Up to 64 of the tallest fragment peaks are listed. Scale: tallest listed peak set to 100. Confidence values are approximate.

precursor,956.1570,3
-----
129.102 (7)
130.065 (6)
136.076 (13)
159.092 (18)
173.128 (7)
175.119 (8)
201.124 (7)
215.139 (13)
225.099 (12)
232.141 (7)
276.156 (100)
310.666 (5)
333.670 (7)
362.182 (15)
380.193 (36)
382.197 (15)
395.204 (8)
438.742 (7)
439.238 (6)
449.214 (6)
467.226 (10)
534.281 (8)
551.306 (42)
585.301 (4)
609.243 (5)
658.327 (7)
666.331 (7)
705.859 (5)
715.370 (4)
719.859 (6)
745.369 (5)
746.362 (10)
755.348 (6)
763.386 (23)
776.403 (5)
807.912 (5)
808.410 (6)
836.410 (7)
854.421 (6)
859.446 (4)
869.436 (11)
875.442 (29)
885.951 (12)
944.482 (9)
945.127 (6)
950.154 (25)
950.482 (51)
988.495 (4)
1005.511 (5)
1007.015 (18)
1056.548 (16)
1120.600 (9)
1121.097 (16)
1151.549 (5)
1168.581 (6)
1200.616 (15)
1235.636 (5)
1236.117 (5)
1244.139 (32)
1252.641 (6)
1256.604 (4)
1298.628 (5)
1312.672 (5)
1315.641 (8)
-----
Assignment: EIHSC(+57.02)KVLEGVWIFYELPN(+0.98)YRGR (prob. 99%)
Formula: C132H196N34O36S | Theoretical neutral mass: 2865.4272 Da | Mass error: +7.7 ppm | Bonds covered: 19 of 22 | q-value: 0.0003 | Protein match: Gamma-crystallin S (CRYGS, P22914) | Protein's organism: Homo sapiens | Precursor neutral mass: 2865.449 Da | Order not shown by the fragments: E1-I2, G10-V11, Y20-R21
Peak annotations: y4++ at 276.16, y15++ at 950.48, y4 at 551.31, b3 at 380.19, y20++ at 1244.14, y21+++ at 875.44, precursor-H2O+++ at 950.15, y6 at 763.39, Imm-W at 159.09, y16++ at 1007.02, y17++ at 1056.55, y18++ 13C at 1121.10, b3-H2O at 362.18, y6++ at 382.20, y19++ at 1200.62, Imm-Y at 136.08, a2 at 215.14, internal-HS at 225.10, y14++ at 885.95, b4 at 467.23, y6-NH3 at 746.36, y18++ at 1120.60, y10 at 1315.64, y4-NH3 at 534.28, y1 at 175.12, b7-H2O at 836.41, y5 at 666.33, y5++ at 333.67, y7++ at 438.74, y10++ at 658.33, y2 at 232.14, b6 at 755.35, y12++ 13C at 808.41, b7 at 854.42, y9 at 1168.58, b4-H2O at 449.21, b12++ at 719.86, b11 at 1252.64, y11-H2O++ at 705.86, y21++ at 1312.67, y12++ at 807.91, b5-H2O at 609.24, y10-NH3 at 1298.63, y9-NH3 at 1151.55, b13++ at 776.40, y8 at 1005.51, y8-NH3 at 988.50, y7-NH3 at 859.45

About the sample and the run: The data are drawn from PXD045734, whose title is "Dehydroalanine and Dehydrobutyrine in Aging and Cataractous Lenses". The specimen is from Homo sapiens. Conditions of this sample: material: lens fiber cells; extract: urea-insoluble fraction; lens region: inner nucleus. Peptides were generated by digestion with trypsin. Setup: Q Exactive, HCD.